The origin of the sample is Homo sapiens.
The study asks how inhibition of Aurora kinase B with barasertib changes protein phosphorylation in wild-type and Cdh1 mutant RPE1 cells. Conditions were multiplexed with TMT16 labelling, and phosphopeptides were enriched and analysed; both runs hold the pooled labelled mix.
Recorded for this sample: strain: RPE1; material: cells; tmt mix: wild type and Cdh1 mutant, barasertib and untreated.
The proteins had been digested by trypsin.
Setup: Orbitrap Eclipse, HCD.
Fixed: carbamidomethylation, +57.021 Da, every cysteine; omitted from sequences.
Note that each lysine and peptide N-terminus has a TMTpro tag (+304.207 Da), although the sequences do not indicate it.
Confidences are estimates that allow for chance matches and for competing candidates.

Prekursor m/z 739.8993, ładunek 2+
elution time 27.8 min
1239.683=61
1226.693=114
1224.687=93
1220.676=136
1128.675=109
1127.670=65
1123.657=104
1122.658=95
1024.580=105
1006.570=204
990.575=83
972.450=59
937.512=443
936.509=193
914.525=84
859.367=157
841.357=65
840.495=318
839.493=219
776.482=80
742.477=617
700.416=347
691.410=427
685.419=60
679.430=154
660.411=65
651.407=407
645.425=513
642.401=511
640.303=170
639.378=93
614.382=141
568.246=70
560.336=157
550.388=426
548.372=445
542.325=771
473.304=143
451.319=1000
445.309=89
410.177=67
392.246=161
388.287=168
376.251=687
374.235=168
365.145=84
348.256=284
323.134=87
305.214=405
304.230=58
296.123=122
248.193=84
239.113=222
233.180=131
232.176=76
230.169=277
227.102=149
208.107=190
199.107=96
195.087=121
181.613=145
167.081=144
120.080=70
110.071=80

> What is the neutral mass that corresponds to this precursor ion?
By the relation M = (m/z − 1.00728) × 2, M is 1477.784 Da.

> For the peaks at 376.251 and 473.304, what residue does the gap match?
A difference of 97.053 is observed; it matches proline (P), residue mass 97.053.

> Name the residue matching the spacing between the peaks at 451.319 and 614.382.
The step is 163.063; tyrosine (Y) has residue mass 163.063 and matches it.

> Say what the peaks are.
{"451.319": "y1 +K", "614.382": "y2 +Y", "685.419": "y3 +A", "839.493": "y5 +PG", "376.251": "b1 +A", "473.304": "b2 +P", "640.303": "b3 +S[+79.9663]", "542.325": "b3-H3PO4", "639.378": "b4-H3PO4", "348.256": "a1", "445.309": "a2", "305.214": "tag ion"}

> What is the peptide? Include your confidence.
APS[+79.9663]PGAYK (secure, 99%)

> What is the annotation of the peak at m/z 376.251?
m/z 376.251 = b1; the first residue (A), charge 1+.